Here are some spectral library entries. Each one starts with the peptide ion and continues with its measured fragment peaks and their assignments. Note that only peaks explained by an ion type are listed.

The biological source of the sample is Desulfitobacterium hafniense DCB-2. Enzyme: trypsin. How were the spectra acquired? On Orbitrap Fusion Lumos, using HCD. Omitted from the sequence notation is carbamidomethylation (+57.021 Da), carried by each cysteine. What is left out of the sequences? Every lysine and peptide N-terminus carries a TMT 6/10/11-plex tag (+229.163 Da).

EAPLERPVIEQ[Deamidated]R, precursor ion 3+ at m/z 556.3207
102.056 14 immonium E
112.088 13 immonium R-NH3
158.094 15 y(1)-NH3
169.135 15 internal PV-CO
175.120 78 y(1)
197.130 14 internal PV
230.172 51 cleaved tag
304.164 88 y(2)
359.216 31 b(1)
430.253 73 b(2)
463.272 28 b(6)^2+
546.292 18 y(4)
561.333 12 b(8)^2+
561.834 13 b(8)^2+ 13C
617.878 14 b(9)^2+
618.377 16 b(9)^2+ 13C
640.391 40 b(4)
645.359 12 y(5)
654.871 25 y(11)^2+
655.372 30 y(11)^2+ 13C
682.396 33 b(10)^2+
742.413 100 y(6)
769.434 21 b(5)
908.508 16 b(6)-NH3
Reliability: 99%

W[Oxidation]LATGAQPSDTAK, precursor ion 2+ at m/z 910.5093
230.172 100 cleaved tag
376.280 26 y(1)
432.249 56 b(1)
447.318 14 y(2)
517.339 21 a(2)
545.334 40 b(2)
548.366 33 y(3)
616.372 33 b(3)
663.394 8 y(4)
717.419 19 b(4)
750.427 7 y(5)
756.431 10 b(5)-H2O
774.441 21 b(5)
845.480 29 b(6)
847.481 70 y(6)
945.543 10 a(7)
958.512 13 y(7)-NH3
973.538 25 b(7)
1103.601 15 y(9)
1204.647 14 y(10)
1272.655 7 b(10)
1275.684 10 y(11)
Reliability: 90%

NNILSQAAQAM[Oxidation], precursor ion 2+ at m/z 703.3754
101.072 9 immonium Q
166.055 62 y(1)
173.094 30 y(2)-CH4SO
200.105 15 internal QA
216.100 13 internal SQ
230.172 8 cleaved tag
237.092 49 y(2)
271.142 8 internal QAA
287.137 7 internal SQA
344.216 12 b(1)
347.141 16 y(3)-H2O
348.125 12 y(3)-NH3
430.265 8 a(2)
458.260 62 b(2)
543.350 30 a(3)
571.346 100 b(3)
684.430 76 b(4)
753.452 23 b(5)-H2O
771.463 39 b(5)
871.527 13 a(6)
881.512 18 b(6)-H2O
899.522 52 b(6)
942.564 6 a(7)
953.534 5 b(7)-NH3
970.559 50 b(7)
1041.597 33 b(8)
1169.656 8 b(9)
Reliability: 99%

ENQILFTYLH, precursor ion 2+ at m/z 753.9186
110.072 50 immonium H
120.082 15 immonium F
136.077 27 immonium Y
156.078 100 y(1)
230.172 16 cleaved tag
243.111 3 internal NQ
251.153 7 y(2)-H2O
269.163 13 y(2)
331.221 3 a(1)
359.216 9 b(1)
473.260 12 b(2)
573.325 14 a(3)
601.320 63 b(3)
686.409 14 a(4)
714.405 54 b(4)
799.494 4 a(5)
827.489 39 b(5)
946.562 4 a(6)
974.558 12 b(6)
1057.595 12 b(7)-H2O
1075.607 6 b(7)
Reliability: 99%